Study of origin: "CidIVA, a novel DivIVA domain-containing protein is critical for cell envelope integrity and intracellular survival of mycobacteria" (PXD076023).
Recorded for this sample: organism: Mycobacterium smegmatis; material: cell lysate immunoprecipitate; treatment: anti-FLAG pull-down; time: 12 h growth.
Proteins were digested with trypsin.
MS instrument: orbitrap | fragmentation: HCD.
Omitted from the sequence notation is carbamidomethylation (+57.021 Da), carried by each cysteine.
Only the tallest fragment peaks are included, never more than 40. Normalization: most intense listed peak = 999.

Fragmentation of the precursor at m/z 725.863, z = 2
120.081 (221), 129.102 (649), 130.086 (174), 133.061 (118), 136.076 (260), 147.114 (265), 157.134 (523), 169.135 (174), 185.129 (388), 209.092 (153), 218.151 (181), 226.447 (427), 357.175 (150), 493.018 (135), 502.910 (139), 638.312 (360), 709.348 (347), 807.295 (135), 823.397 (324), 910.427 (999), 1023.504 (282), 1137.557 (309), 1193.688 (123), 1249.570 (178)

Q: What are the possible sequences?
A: ALENLSNAGFTDAK [99%]

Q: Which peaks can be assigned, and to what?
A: imm(F) (120.081); y1-H2O+ (129.102); y1-NH3+ (130.086); y1+ (147.114); a2+ (157.134); b2+ (185.129); y2+ (218.151); internal-LEN (357.175); y6+ (638.312); y7+ (709.348); y8+ (823.397); y9+ (910.427); y10+ (1023.504); y11+ (1137.557); y12-NH3+ (1249.570)

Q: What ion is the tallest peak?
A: m/z 910.427 is identified as y9+, representing the last 9 residues (SNAGFTDAK), charge 1+.

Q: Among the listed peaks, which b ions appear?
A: b2.

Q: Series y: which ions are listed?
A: y1, y2, y6, y7, y8, y9, y10 and y11.